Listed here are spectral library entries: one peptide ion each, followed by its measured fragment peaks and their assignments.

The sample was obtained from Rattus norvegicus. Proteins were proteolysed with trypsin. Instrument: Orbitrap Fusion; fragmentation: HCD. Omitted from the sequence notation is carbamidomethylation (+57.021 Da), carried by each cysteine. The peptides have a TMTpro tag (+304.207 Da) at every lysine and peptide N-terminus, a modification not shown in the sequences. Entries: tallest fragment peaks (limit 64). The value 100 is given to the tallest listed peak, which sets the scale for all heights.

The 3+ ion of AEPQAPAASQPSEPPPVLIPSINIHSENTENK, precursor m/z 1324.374
167.118/5 [PP-CO internal]
173.500/38
195.113/5 [PP internal]
197.129/8 [PV internal]
204.087/5
230.170/11
240.134/14 [APA internal]
266.186/8
294.181/12 [PPV internal]
296.124/12 [PSE-H2O internal]
305.214/10 [tag ion]
309.155/7
310.212/10 [PVL internal]
314.134/14 [PSE internal]
327.166/5 [PAAS internal]
363.239/15
365.707/9
376.251/18 [b1]
379.270/9
391.234/37 [PPPV internal]
401.225/14
407.265/25 [PPVL internal]
411.187/8 [PSEP internal]
412.219/10 [PSIN internal]
449.752/8
451.320/11 [y1]
455.225/9 [PAASQ internal]
476.323/20
477.298/6 [a2]
485.269/10
492.355/5
504.318/53 [PPPVL internal]
505.294/76 [b2]
520.349/8 [PPVLI internal]
520.788/7
526.262/6
589.407/14
602.346/5 [b3]
617.402/39 [PPPVLI internal]
631.818/5 [y8 2+]
694.405/6 [y3]
702.410/8 [a4]
730.405/39 [b4]
768.352/8
773.447/10 [a5]
800.439/10
801.442/100 [b5]
885.454/6 [y13-NH3 2+]
893.965/24 [y13 2+]
909.495/8 [y5]
969.531/15 [b7]
1038.537/6 [y6]
1040.568/18 [b8]
1125.567/19 [y7]
1127.600/9 [b9]
1153.639/7 [y18 2+]
1202.160/23 [y19 2+]
1227.660/6 [a10]
1237.648/10 [b10-H2O]
1255.660/24 [b10]
1262.630/19 [y8]
1300.933/6
1568.786/13 [b13]
1786.921/17 [y13]
Match confidence: 99%

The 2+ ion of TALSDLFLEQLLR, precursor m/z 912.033
120.081/18 [imm(F)]
157.108/8 [y1-H2O]
173.500/54
175.119/56 [y1]
199.180/7
213.087/6
230.170/23
233.165/7
233.180/10
242.150/6 [QL internal]
242.453/7
243.134/8 [LE internal]
248.194/9
276.175/6
281.021/6
284.802/6
288.203/10 [y2]
305.214/18 [tag ion]
332.330/6
348.257/39
353.182/8 [LEQ-H2O internal]
362.237/10
366.267/8
371.193/7 [LEQ internal]
378.268/7 [a1]
381.154/6
384.261/8 [y3-NH3]
392.246/6
406.262/38 [b1]
418.298/8
449.304/10 [a2]
453.267/20
477.299/31 [b2]
526.800/30
529.345/45 [y4]
546.135/12
562.389/8 [a3]
590.383/21 [b3]
658.389/12 [y5]
668.718/7
677.413/12 [b4]
771.469/12 [y6]
792.441/52 [b5]
903.030/9 [precursor-H2O 2+]
905.525/41 [b6]
918.539/8 [y7]
1031.623/100 [y8]
1052.594/29 [b7]
1146.648/10 [y9]
1233.683/21 [y10]
1294.719/17 [b9]
1346.766/14 [y11]
1417.806/27 [y12]
1422.782/7 [b10]
1518.847/7 [b11-NH3]
1593.896/11
1644.905/10
1650.915/12
1653.689/9
1661.922/32
1662.920/68
1666.936/42
1667.939/68
1807.156/7
Match confidence: 99%

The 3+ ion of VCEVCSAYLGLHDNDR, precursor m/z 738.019
136.076/89 [imm(Y)]
173.497/12
173.502/20
175.119/60 [y1]
225.098/11
230.170/34
233.180/12
272.172/19
274.187/10
305.214/44 [tag ion]
323.225/60
328.641/32 [y5 2+]
341.203/12
347.182/18
351.698/10
382.718/12
388.288/13
396.716/23
404.189/36 [y3]
404.283/58 [b1]
404.735/10
419.257/22
431.226/12
434.257/30
451.320/48
468.277/32
470.236/11 [y8 2+]
508.342/15
518.326/24
519.215/22 [y4]
533.325/15
541.261/15
555.827/13
564.313/32 [b2]
575.836/23
585.632/15
585.967/23
613.340/9
622.880/12
639.248/11 [y5-NH3]
647.368/34
652.394/18
656.275/26 [y5]
665.361/10 [a3]
668.385/11
686.029/10
693.356/100 [b3]
695.697/11
696.032/15
764.431/13 [a4]
792.424/49 [b4]
818.914/12
826.380/59 [y7]
877.944/12
895.455/12
939.463/34 [y8]
951.459/16
952.458/16 [b5]
1102.526/22 [y9]
1110.521/22 [b7]
1298.722/11
1301.738/13
1303.744/20
1420.627/11 [y12]
Match confidence: 99%